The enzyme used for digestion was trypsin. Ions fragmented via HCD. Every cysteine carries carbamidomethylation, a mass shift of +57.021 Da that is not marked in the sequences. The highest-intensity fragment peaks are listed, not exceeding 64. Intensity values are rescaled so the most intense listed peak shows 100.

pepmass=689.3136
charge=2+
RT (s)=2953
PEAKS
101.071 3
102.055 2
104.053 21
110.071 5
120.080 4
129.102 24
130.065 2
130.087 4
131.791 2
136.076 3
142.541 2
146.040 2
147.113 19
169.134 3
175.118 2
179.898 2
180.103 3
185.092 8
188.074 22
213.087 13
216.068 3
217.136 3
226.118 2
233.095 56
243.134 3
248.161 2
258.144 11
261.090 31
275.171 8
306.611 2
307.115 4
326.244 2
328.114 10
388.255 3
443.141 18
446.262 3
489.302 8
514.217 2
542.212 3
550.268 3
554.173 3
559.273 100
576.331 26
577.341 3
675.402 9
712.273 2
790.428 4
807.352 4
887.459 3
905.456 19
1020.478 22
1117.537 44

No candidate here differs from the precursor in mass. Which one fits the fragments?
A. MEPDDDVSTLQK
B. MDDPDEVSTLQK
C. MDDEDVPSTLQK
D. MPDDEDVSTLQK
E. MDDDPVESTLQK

A.

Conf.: firm, 99%
Explained peaks:
| m/z | ion |
|---|---|
| 147.113 | y1 |
| 275.171 | y2 |
| 388.255 | y3 |
| 489.302 | y4 |
| 576.331 | y5 |
| 675.402 | y6 |
| 790.428 | y7 |
| 905.456 | y8 |
| 1020.478 | y9 |
| 1117.537 | y10 |
| 559.273 | y10++ |
| 261.090 | b2 |
| 129.102 | y1-H2O |
| 130.087 | y1-NH3 |
| 258.144 | y2-NH3 |
| 550.268 | y10-H2O++ |
| 233.095 | a2 |
| 185.092 | int PD-CO |
| 213.087 | int PD |
| 328.114 | int PDD |
| 443.141 | int PDDD |
| 542.212 | int PDDDV |
| 101.071 | imm Q |
| 102.055 | imm E |
| 104.053 | imm M |